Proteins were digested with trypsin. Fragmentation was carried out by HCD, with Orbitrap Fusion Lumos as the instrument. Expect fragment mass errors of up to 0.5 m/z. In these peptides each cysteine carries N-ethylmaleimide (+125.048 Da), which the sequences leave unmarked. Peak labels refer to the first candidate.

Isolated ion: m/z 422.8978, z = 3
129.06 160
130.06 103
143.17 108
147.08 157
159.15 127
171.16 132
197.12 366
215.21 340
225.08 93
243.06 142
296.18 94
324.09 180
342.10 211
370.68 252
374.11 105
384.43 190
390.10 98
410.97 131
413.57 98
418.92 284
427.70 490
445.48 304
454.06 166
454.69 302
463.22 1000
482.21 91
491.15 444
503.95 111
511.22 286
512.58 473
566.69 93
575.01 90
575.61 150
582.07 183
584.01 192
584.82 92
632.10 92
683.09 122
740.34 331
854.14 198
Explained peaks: y9^2+ at 463.22; y8^2+ at 427.70; y10^2+ at 512.58; a2 at 215.21; y7 at 740.34; y4 at 511.22; y7^2+ at 370.68; b3 or y6^2+ at 342.10; b3-H2O at 324.09; y1-H2O at 129.06; y1 at 147.08; b2 at 243.06; y3 at 374.11; b2-H2O at 225.08
Proposed peptide: ELVANGTAHNIK
Confidence: 0.99
Chemical formula: C54H91N17O18
Intensity explained: 49%
Neutral mass: 1265.672 Da